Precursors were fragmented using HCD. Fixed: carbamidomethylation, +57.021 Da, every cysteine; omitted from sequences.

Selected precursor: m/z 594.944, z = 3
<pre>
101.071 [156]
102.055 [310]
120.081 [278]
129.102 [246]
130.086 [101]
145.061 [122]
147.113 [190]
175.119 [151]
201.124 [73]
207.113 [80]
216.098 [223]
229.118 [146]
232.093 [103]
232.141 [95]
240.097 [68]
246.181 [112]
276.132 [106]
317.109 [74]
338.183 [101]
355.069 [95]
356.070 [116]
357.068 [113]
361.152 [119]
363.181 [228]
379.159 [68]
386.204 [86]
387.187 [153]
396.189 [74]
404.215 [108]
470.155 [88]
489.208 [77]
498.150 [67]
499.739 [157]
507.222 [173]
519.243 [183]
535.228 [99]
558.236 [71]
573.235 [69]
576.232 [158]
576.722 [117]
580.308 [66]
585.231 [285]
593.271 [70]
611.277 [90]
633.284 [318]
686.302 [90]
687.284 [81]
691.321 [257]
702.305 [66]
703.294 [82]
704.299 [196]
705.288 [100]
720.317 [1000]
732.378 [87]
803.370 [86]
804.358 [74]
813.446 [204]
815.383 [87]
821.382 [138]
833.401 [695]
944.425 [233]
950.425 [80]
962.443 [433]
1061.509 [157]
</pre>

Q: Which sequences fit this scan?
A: SGSFQSQVELSNDQEK (very strong)

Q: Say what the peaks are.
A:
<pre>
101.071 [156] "Imm-Q"
102.055 [310] "Imm-E"
120.081 [278] "Imm-F"
129.102 [246] "y1-H2O"
130.086 [101] "y1-NH3"
145.061 [122] "b2"
147.113 [190] "y1"
175.119 [151] "unassigned"
201.124 [73] "int LS"
207.113 [80] "unassigned"
216.098 [223] "int QS"
229.118 [146] "int VE"
232.093 [103] "b3"
232.141 [95] "unassigned"
240.097 [68] "unassigned"
246.181 [112] "unassigned"
276.132 [106] "unassigned"
317.109 [74] "int SND"
338.183 [101] "unassigned"
355.069 [95] "unassigned"
356.070 [116] "unassigned"
357.068 [113] "unassigned"
361.152 [119] "b4-H2O"
363.181 [228] "unassigned"
379.159 [68] "b4"
386.204 [86] "y3-H2O"
387.187 [153] "y3-NH3"
396.189 [74] "unassigned"
404.215 [108] "y3"
470.155 [88] "unassigned"
489.208 [77] "b5-H2O"
498.150 [67] "unassigned"
499.739 [157] "unassigned"
507.222 [173] "b5"
519.243 [183] "y4"
535.228 [99] "unassigned"
558.236 [71] "unassigned"
573.235 [69] "unassigned"
576.232 [158] "unassigned"
576.722 [117] "unassigned"
580.308 [66] "unassigned"
585.231 [285] "unassigned"
593.271 [70] "unassigned"
611.277 [90] "unassigned"
633.284 [318] "y5"
686.302 [90] "unassigned"
687.284 [81] "unassigned"
691.321 [257] "unassigned"
702.305 [66] "y6-H2O"
703.294 [82] "y6-NH3"
704.299 [196] "b7-H2O"
705.288 [100] "b7-NH3"
720.317 [1000] "y6"
732.378 [87] "unassigned"
803.370 [86] "b8-H2O"
804.358 [74] "b8-NH3"
813.446 [204] "unassigned"
815.383 [87] "y7-H2O"
821.382 [138] "b8"
833.401 [695] "y7"
944.425 [233] "y8-H2O"
950.425 [80] "b9"
962.443 [433] "y8"
1061.509 [157] "y9"
</pre>